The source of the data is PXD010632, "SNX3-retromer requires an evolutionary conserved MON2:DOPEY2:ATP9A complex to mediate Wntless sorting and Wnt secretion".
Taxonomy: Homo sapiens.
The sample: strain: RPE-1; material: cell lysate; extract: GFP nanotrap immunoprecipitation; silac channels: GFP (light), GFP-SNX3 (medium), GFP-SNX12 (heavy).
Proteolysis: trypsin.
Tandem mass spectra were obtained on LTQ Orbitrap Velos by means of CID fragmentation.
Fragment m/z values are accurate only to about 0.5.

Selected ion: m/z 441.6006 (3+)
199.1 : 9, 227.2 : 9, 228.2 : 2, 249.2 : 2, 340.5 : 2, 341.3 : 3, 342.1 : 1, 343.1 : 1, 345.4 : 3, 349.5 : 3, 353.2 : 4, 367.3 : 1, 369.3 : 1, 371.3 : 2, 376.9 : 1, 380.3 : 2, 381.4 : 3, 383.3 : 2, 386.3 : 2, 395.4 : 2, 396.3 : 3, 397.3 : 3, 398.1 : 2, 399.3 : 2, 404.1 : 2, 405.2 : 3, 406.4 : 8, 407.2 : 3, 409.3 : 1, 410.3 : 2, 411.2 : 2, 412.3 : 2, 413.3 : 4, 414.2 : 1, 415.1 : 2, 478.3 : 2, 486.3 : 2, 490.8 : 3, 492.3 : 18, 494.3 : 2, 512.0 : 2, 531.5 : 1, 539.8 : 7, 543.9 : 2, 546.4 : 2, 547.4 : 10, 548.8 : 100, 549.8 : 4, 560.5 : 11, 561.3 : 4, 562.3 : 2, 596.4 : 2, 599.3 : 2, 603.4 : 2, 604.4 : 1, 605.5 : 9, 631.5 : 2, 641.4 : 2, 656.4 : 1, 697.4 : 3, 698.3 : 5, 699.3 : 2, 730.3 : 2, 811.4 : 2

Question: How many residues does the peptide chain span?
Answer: The peptide has 12 residues.

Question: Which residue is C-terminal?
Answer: Arginine (R)

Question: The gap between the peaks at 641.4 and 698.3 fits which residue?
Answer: The gap comes to 56.9. The residue that fits is glycine (G), residue mass 57.0.

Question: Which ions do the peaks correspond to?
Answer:
m/z 199.1: a2+
m/z 227.2: b2+
m/z 406.4: y7++
m/z 478.3: y4+
m/z 492.3: y9++
m/z 548.8: y10++
m/z 605.5: y11++
m/z 641.4: y5+
m/z 698.3: y6+
m/z 699.3: y6+ isotope

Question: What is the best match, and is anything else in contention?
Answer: LLLTAIGYGHVR[Label:13C(6)15N(4)]
Estimated confidence: high
Runners-up: none

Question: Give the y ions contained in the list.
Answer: y4, y5, y6, y7, y9, y10 and y11.